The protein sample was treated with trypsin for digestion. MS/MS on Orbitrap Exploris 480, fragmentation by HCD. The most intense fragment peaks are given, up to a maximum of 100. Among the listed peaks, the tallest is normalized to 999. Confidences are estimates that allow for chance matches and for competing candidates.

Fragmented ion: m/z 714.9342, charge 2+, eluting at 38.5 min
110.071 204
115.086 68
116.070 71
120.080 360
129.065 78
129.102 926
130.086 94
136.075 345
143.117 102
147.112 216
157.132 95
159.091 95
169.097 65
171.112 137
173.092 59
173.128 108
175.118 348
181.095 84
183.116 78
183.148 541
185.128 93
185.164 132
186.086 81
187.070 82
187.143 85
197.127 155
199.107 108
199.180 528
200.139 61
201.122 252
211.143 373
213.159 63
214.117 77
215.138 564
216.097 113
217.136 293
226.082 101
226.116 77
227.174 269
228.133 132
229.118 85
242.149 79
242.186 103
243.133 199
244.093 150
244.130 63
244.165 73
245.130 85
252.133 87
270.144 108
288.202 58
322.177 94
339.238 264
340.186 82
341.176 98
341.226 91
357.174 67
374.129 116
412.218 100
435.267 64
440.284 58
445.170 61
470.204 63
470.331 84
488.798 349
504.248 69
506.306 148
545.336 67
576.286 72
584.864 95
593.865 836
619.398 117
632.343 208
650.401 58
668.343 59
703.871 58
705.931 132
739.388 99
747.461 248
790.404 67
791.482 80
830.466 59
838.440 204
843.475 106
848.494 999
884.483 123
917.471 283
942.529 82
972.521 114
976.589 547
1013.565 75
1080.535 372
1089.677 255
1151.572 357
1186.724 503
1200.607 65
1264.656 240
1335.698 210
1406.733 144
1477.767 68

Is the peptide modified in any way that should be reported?
Modifications to report: none.

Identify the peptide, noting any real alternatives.
ELPLKTQIAFIR
Match probability: 99%

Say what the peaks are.
848.494 = y7+, 593.865 = y10++, 215.138 = a2+, 976.589 = y8+, 1186.724 = y10+, 120.080 = Imm-F, 488.798 = y8++, 175.118 = y1+, 339.238 = internal PLK, 1089.677 = y9+, 243.133 = b2+, 506.306 = y4+, 584.864 = y10-H2O++, 322.177 = b3-H2O+, 340.186 = b3+, 545.336 = y9++, 435.267 = y3+, 288.202 = y2+, 440.284 = internal PLKT, 650.401 = y11++
Likely also present: IINEPTAAALAYGLDKGTGNR (3+), giving 227.174 = b2+, 504.248 = y5+, 632.343 = y6+, 917.471 = y9+, 1080.535 = y10+, 1151.572 = y11+, 1264.656 = y12+, 1335.698 = y13+, 1406.733 = y14+, 1477.767 = y15+